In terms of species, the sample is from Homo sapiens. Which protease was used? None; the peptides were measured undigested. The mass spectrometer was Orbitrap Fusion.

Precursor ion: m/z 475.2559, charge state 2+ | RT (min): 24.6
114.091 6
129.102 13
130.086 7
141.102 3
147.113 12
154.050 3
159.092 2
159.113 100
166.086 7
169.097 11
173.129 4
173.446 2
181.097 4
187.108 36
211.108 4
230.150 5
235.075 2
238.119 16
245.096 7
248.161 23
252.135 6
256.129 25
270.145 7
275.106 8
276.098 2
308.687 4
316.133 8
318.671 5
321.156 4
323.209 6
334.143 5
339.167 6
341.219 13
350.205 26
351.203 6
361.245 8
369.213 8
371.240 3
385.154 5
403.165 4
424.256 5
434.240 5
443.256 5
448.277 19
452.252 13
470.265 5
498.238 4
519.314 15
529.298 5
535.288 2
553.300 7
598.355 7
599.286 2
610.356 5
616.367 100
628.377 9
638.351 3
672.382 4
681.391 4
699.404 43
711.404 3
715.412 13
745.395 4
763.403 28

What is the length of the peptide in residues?
Residue count: 9.

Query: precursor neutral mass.
948.497 Da, where the mass equals 2 times (m/z − 1.00728).

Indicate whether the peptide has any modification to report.
Yes. Modification entry: oxidation on M3.

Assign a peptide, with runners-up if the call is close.
1) SVM[+15.9949]PASITK	firm, 99%

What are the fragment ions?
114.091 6 ?
129.102 13 y1-H2O
130.086 7 y1-NH3
141.102 3 ?
147.113 12 y1
154.050 3 ?
159.092 2 ?
159.113 100 a2
166.086 7 ?
169.097 11 b2-H2O
173.129 4 ?
173.446 2 ?
181.097 4 ?
187.108 36 b2
211.108 4 ?
230.150 5 y2-H2O
235.075 2 ?
238.119 16 internal PAS-H2O
245.096 7 internal M[+15.9949]P
248.161 23 y2
252.135 6 ?
256.129 25 internal PAS
270.145 7 b3-CH4SO
275.106 8 ?
276.098 2 ?
308.687 4 y6^2
316.133 8 b3-H2O
318.671 5 ?
321.156 4 ?
323.209 6 ?
334.143 5 b3
339.167 6 ?
341.219 13 ?
350.205 26 ?
351.203 6 ?
361.245 8 y3
369.213 8 internal PASI
371.240 3 ?
385.154 5 ?
403.165 4 internal M[+15.9949]PAS
424.256 5 ?
434.240 5 ?
443.256 5 p-CH4SO^2
448.277 19 y4
452.252 13 ?
470.265 5 internal PASIT
498.238 4 ?
519.314 15 y5
529.298 5 ?
535.288 2 ?
553.300 7 ?
598.355 7 y6-H2O
599.286 2 ?
610.356 5 ?
616.367 100 y6
628.377 9 ?
638.351 3 b7-CH4SO
672.382 4 ?
681.391 4 ?
699.404 43 y7-CH4SO
711.404 3 ?
715.412 13 ?
745.395 4 y7-H2O
763.403 28 y7

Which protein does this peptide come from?
Proactivator polypeptide-like 1 (PSAPL1, Q6NUJ1), residues 326 to 334.

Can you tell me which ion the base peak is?
mz=616.367; ion=y6; description=the last 6 residues (PASITK), charge 1+

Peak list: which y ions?
y1, y2, y3, y4, y5, y6 and y7.

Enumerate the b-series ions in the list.
b2 and b3.